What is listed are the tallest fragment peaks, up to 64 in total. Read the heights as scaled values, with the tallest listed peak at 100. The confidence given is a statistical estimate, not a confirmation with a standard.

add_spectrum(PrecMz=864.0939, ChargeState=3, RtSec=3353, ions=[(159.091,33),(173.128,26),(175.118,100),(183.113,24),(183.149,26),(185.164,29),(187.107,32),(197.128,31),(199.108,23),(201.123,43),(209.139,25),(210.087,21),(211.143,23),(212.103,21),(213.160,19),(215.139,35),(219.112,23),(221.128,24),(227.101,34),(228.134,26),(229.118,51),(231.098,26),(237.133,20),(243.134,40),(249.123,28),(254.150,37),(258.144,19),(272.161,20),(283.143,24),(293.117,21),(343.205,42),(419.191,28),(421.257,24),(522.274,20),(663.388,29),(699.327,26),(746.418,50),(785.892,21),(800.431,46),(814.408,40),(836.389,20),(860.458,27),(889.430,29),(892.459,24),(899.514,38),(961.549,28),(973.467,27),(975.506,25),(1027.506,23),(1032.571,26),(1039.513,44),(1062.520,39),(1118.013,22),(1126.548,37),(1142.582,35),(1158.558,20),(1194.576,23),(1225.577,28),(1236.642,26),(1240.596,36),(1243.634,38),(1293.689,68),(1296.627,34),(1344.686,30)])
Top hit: TGIM(ox)LLNM(ox)GGPETTNEVHDFLLR - 99%
PTMs: oxidation on M4 and oxidation on M8
Precursor mass error: +1.2 ppm
Explained intensity: 27%
Backbone bonds with an ion: 12 of 22
Order not shown by the fragments: T1-I3, N7-G9, P11-E12, N15-E16, D19-L22
Ions assigned:
- 175.118: y1
- 800.431: y6
- 814.408: y14^2+
- 1243.634: y10
- 899.514: y7
- 254.150: b3-H2O
- 1142.582: y9
- 1344.686: y11
- 663.388: y5
- 889.430: b8-NH3
- 419.191: b4
- 973.467: y17^2+
- 212.103: int(GGP)
- 785.892: y13^2+
- 272.161: b3

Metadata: Peptides were produced with trypsin as the protease. Spectra were acquired on Orbitrap Fusion Lumos.